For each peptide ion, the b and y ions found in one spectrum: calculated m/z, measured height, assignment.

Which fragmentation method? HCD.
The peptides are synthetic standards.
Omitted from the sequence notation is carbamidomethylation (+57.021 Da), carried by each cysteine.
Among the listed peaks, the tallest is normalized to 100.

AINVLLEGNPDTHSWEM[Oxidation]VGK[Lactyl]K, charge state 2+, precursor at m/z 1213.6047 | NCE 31
[398.240, 100] "b4"; [299.171, 52] "b3"; [1502.694, 51] "y12"; [511.324, 44] "b5"
[404.250, 36] "y3"; [503.319, 34] "y4"; [753.451, 23] "b7"; [185.128, 23] "b2"
[650.354, 20] "y5"; [624.408, 18] "b6"; [1673.759, 17] "y14"; [347.229, 16] "y2"
[1290.615, 15] "y10"; [924.515, 13] "b9"; [147.113, 13] "y1"; [1052.508, 11] "y8"
[888.931, 11] "b16²⁺"; [779.397, 11] "y6"; [1915.885, 8] "y16"; [1040.494, 8] "b19²⁺"
[958.446, 8] "y16²⁺"; [810.472, 8] "b8"; [965.476, 7] "y7"; [1923.891, 7] "b17"
[1802.801, 6] "y15"; [962.449, 5] "b17²⁺"; [687.854, 5] "b13²⁺"; [1374.701, 4] "b13"
[824.410, 4] "b15²⁺"; [1140.552, 3] "b20²⁺"; [1405.642, 3] "y11"; [837.383, 3] "y14²⁺"
[901.904, 3] "y15²⁺"; [1461.733, 3] "b14"; [1064.523, 2] "y18²⁺"; [1014.988, 2] "y17²⁺"
[645.811, 2] "y10²⁺"; [1189.567, 2] "y9"; [751.851, 2] "y12²⁺"; [1616.737, 1] "y13"
[1136.595, 1] "b11"

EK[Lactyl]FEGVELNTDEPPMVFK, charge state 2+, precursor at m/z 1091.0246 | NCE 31
[718.396, 100] "y6"; [330.166, 61] "b2"; [1419.682, 46] "y12"; [477.234, 32] "b3"
[1177.556, 30] "y10"; [847.438, 27] "y7"; [1063.513, 26] "y9"; [1290.640, 26] "y11"
[294.181, 25] "y2"; [147.113, 20] "y1"; [606.277, 18] "b4"; [762.367, 18] "b6"
[393.250, 16] "y3"; [621.343, 13] "y5"; [663.298, 11] "b5"; [962.465, 10] "y8"
[1575.772, 9] "y14"; [1704.815, 8] "y15"; [891.409, 7] "b7"; [1851.883, 6] "y16"
[1334.611, 4] "b11"; [1219.584, 4] "b10"; [944.438, 3] "b16²⁺"; [559.772, 2] "b9²⁺"
[524.290, 2] "y4"; [610.296, 1] "b10²⁺"; [1026.503, 1] "y17²⁺"; [788.390, 1] "y14²⁺"

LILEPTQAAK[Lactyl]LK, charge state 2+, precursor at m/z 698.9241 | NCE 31
[227.175, 100] "b2"; [928.546, 95] "y8"; [464.777, 43] "y8²⁺"; [1170.673, 30] "y10"
[340.259, 21] "b3"; [1057.589, 19] "y9"; [147.113, 16] "y1"; [602.387, 16] "y5"
[531.350, 10] "y4"; [460.313, 10] "y3"; [730.446, 10] "y6"; [831.493, 8] "y7"
[260.197, 7] "y2"; [469.302, 6] "b4"; [529.298, 6] "y9²⁺"; [937.535, 3] "b9"
[1283.757, 3] "y11"; [416.250, 2] "y7²⁺"; [866.498, 1] "b8"; [585.840, 1] "y10²⁺"

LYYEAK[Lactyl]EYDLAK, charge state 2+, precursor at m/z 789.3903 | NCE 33
[1138.563, 100] "y9"; [1009.520, 70] "y8"; [277.155, 63] "b2"; [1301.626, 53] "y10"
[738.367, 32] "y6"; [938.483, 32] "y7"; [609.324, 29] "y5"; [147.113, 21] "y1"
[446.261, 20] "y4"; [331.234, 19] "y3"; [218.150, 16] "y2"; [440.218, 10] "b3"
[1464.689, 7] "y11"; [569.261, 4] "b4"; [1247.547, 3] "b9"; [469.745, 2] "y7²⁺"

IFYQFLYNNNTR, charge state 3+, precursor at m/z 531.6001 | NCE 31
[618.295, 100] "y5"; [781.359, 92] "y6"; [175.119, 66] "y1"; [261.160, 50] "b2"
[504.252, 42] "y4"; [390.210, 36] "y3"; [552.282, 26] "b4"; [894.443, 25] "y7"
[1041.511, 22] "y8"; [699.350, 21] "b5"; [276.167, 12] "y2"; [424.223, 9] "b3"
[195.608, 3] "y3²⁺"; [812.434, 3] "b6"; [1169.570, 2] "y9"; [309.651, 1] "y5²⁺"
[975.497, 1] "b7"

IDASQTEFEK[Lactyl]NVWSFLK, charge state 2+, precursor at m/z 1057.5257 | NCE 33
[229.118, 100] "b2"; [680.377, 66] "y5"; [494.297, 64] "y4"; [300.155, 40] "b3"
[893.488, 38] "y7"; [147.113, 31] "y1"; [260.197, 29] "y2"; [1369.715, 28] "y10"
[1093.604, 26] "y8"; [407.265, 23] "y3"; [779.445, 20] "y6"; [1222.647, 18] "y9"
[387.187, 16] "b4"; [1498.758, 13] "y11"; [1599.805, 9] "y12"; [616.294, 8] "b6"
[515.246, 6] "b5"; [745.336, 5] "b7"; [984.473, 4] "b16²⁺"

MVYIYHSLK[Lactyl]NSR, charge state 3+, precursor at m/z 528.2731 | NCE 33
[776.426, 100] "y6"; [457.246, 56] "y7²⁺"; [913.485, 50] "y7"; [1076.548, 48] "y8"
[676.852, 44] "y10²⁺"; [538.778, 34] "y8²⁺"; [175.119, 32] "y1"; [231.116, 23] "b2"
[689.394, 22] "y5"; [595.320, 16] "y9²⁺"; [576.310, 15] "y4"; [262.151, 10] "y2"
[376.194, 9] "y3"; [726.386, 8] "y11²⁺"; [1189.632, 5] "y9"; [394.180, 4] "b3"
[288.659, 3] "y4²⁺"

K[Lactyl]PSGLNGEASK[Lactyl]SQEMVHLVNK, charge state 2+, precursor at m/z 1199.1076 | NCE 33
[610.367, 100] "y5"; [385.208, 77] "b3"; [473.308, 71] "y4"; [1184.609, 62] "y10"
[298.176, 56] "b2"; [669.357, 46] "b6"; [360.224, 43] "y3"; [555.314, 42] "b5"
[442.230, 41] "b4"; [1471.757, 40] "y12"; [261.156, 39] "y2"; [926.458, 36] "b9"
[1013.490, 34] "b10"; [855.421, 32] "b8"; [1384.725, 30] "y11"; [1099.050, 30] "y20²⁺"
[962.957, 29] "b17²⁺"; [1842.901, 27] "y16"; [1097.577, 26] "y9"; [1728.859, 26] "y15"
[1542.794, 25] "y13"; [1688.780, 24] "b15"; [1213.606, 23] "b11"; [840.476, 23] "y7"
[147.113, 21] "y1"

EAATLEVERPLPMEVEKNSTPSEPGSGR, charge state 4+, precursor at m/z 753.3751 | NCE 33
[786.374, 100] "y8"; [473.247, 73] "y5"; [974.454, 44] "y10"; [175.119, 37] "y1"
[787.376, 37] "y15²⁺"; [843.409, 36] "b8"; [653.854, 22] "b12²⁺"; [201.087, 21] "b2"
[887.422, 15] "y9"; [237.127, 12] "y5²⁺"; [373.172, 10] "b4"; [272.124, 9] "b3"
[723.364, 9] "y20³⁺"; [602.289, 8] "y6"; [376.194, 8] "y4"; [393.691, 6] "y8²⁺"
[689.321, 6] "y7"; [833.429, 5] "b15²⁺"; [232.140, 4] "y2"

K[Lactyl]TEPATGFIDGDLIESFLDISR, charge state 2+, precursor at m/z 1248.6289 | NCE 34
[1364.706, 100] "y12"; [1479.733, 74] "y13"; [375.235, 70] "y3"; [966.489, 59] "y8"
[837.446, 54] "y7"; [1192.657, 54] "y10"; [1592.817, 50] "y14"; [431.214, 43] "b3"
[302.171, 42] "b2"; [1079.573, 39] "y9"; [1796.906, 38] "y16"; [262.151, 29] "y2"
[490.262, 27] "y4"; [175.119, 22] "y1"; [1897.954, 21] "y17"; [603.346, 20] "y5"
[750.414, 16] "y6"; [1739.885, 14] "y15"; [1033.526, 14] "y19²⁺"; [1307.684, 13] "y11"
[599.304, 7] "b5"; [700.351, 5] "b6"; [757.373, 3] "b7"

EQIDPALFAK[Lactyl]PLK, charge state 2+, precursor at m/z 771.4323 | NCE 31
[258.108, 100] "b2"; [147.113, 96] "y1"; [1056.645, 86] "y9"; [1171.672, 71] "y10"
[357.250, 68] "y3"; [628.403, 36] "y5"; [260.197, 25] "y2"; [775.471, 24] "y6"
[1284.756, 24] "y11"; [888.555, 23] "y7"; [557.366, 21] "y4"; [528.826, 15] "y9²⁺"
[959.592, 14] "y8"; [583.272, 8] "b5"; [767.393, 5] "b7"; [654.309, 4] "b6"
[1282.668, 2] "b11"; [985.499, 2] "b9"; [914.462, 1] "b8"

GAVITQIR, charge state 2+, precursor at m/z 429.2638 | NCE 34
[517.309, 100] "y4"; [630.393, 86] "y5"; [175.119, 25] "y1"; [228.134, 25] "b3"
[729.462, 17] "y6"; [416.262, 13] "y3"; [129.066, 8] "b2"; [288.203, 7] "y2"
[442.266, 1] "b5"; [259.158, 1] "y4²⁺"